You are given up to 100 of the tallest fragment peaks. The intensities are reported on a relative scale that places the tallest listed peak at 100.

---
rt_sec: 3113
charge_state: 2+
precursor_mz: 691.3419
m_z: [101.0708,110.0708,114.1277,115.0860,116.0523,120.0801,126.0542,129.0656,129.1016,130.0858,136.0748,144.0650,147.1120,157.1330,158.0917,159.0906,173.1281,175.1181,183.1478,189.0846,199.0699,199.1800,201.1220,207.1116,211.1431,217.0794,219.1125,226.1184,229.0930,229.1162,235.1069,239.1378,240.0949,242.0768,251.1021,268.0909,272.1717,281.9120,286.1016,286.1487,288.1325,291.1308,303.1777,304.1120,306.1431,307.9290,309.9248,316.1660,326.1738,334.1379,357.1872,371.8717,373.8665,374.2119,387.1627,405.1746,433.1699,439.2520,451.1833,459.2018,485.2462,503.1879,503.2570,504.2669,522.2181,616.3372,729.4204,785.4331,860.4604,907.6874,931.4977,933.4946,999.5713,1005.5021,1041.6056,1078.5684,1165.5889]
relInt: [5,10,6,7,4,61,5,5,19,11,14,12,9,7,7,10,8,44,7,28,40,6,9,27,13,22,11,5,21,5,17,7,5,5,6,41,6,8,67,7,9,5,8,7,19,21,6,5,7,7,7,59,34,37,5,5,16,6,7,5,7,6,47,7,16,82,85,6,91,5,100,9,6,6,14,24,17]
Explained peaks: 931.4977 is y8, 860.4604 is y7, 729.4204 is y6, 616.3372 is y5, 286.1016 is b3-H2O, 120.0801 is imm F, 503.2570 is y4, 175.1181 is y1, 199.0699 is b2-H2O, 374.2119 is y3, 189.0846 is a2, 207.1116 is internal SF-CO, 1078.5684 is y9, 217.0794 is b2, 306.1431 is internal SFA, 1165.5889 is y10, 235.1069 is internal SF, 433.1699 is b4-H2O, 522.2181 is b5, 219.1125 is internal FA, 288.1325 is internal SFA-H2O, 303.1777 is y2, 286.1487 is y2-NH3, 357.1872 is y3-NH3, 158.0917 is y1-NH3, 451.1833 is b4, 304.1120 is b3, 485.2462 is y4-H2O, 316.1660 is internal AML, 101.0708 is imm Q
Interpretation: DTSFAMLLEAQR
Est. probability: 99%
Lower-ranked matches: none close
Calculated monoisotopic mass: 1380.6708 Da
Precursor mass error: -1.1 ppm
Intensity explained: 65%
Neutral mass: 1380.669 Da

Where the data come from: Protein cleavage by trypsin. The instrument was Q Exactive HF-X.